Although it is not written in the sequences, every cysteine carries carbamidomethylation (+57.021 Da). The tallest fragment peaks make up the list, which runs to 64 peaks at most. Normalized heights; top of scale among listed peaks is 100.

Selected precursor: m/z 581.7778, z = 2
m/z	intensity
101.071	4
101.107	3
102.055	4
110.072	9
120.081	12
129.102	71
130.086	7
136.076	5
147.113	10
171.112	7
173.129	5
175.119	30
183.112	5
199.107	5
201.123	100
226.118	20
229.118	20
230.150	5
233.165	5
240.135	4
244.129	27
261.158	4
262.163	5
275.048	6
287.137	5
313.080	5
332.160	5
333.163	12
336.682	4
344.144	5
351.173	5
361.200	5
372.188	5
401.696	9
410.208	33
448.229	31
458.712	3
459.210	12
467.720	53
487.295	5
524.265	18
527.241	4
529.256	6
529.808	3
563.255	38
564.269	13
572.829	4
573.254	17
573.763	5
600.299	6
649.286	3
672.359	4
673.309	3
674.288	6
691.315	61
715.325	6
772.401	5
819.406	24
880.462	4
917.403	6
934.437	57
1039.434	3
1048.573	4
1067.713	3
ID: DIDKQDSWR
Assignment confidence: very high
Other contenders: none found
Modified residues: none; Molecular formula: C49H75N15O18; Theoretical neutral mass: 1161.5415 Da; Share of listed intensity explained: 65%; Cleavages seen: 8 of 8; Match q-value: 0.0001; Stretches of unproven order: none
Marked peaks:
- 175.119: y1+
- 361.200: y2+
- 448.229: y3+
- 563.255: y4+
- 691.315: y5+
- 819.406: y6+
- 410.208: y6++
- 934.437: y7+
- 467.720: y7++
- 524.265: y8++
- 229.118: b2+
- 344.144: b3+
- 600.299: b5+
- 715.325: b6+
- 673.309: y5-H2O+
- 674.288: y5-NH3+
- 401.696: y6-NH3++
- 917.403: y7-NH3+
- 458.712: y7-H2O++
- 459.210: y7-NH3++
- 201.123: a2+
- 244.129: int DK
- 372.188: int DKQ
- 101.071: imm(Q)
- 101.107: imm(K)

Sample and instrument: The sample under study is from Marchantia polymorpha. Sample details: run type: fraction series; material: thallus with rhizoids; pooled conditions: Tak-1, Tak-2, Mpfer-1, Mpmri-1; extract: strong cation exchange fractionation; fraction: SCX fraction 7. The peptides result from digestion with trypsin. Fragmentation was carried out by HCD, with Q Exactive Plus as the instrument.